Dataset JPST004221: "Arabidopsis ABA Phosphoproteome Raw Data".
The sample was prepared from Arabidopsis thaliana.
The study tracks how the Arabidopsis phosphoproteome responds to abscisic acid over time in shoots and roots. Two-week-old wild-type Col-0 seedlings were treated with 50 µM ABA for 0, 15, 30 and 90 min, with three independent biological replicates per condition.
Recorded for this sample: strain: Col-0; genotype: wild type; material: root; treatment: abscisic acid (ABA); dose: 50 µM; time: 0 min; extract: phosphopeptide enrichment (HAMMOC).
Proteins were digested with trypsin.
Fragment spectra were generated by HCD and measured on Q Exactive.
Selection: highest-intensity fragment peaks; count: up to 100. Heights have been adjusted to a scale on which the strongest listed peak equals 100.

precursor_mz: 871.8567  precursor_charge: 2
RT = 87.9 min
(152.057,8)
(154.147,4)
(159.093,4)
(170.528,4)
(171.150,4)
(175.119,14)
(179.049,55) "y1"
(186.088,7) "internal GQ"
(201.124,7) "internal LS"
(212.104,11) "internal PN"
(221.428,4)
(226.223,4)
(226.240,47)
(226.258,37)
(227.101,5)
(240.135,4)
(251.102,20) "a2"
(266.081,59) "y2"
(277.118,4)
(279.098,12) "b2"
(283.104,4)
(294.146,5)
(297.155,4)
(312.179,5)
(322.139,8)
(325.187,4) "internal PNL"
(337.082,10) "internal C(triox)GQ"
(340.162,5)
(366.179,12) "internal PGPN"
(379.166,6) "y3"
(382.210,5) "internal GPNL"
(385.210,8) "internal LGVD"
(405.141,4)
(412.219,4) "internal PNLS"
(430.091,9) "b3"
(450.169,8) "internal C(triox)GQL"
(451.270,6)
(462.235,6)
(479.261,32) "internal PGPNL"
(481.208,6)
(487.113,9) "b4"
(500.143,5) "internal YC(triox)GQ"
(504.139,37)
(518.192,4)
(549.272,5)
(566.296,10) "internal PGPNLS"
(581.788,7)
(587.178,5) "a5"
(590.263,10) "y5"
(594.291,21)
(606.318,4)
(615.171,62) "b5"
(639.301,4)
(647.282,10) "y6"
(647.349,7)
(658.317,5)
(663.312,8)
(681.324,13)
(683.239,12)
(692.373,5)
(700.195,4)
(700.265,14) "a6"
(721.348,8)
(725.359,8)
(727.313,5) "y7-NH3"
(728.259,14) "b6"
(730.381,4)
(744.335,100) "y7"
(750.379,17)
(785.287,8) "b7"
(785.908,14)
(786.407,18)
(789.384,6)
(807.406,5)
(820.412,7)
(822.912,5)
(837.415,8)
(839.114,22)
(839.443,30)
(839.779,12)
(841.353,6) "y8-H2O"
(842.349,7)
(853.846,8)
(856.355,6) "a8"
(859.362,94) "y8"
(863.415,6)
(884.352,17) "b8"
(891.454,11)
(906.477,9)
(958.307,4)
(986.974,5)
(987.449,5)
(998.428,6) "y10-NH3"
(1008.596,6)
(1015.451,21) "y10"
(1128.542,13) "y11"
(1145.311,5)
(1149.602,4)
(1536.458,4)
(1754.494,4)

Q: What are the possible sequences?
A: DYC(triox)GQLGVDPGPNLSC(cam) - good

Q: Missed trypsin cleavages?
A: Missed sites: 0.

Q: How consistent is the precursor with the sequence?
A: Error +3.7 ppm vs. calculated m/z 871.8535.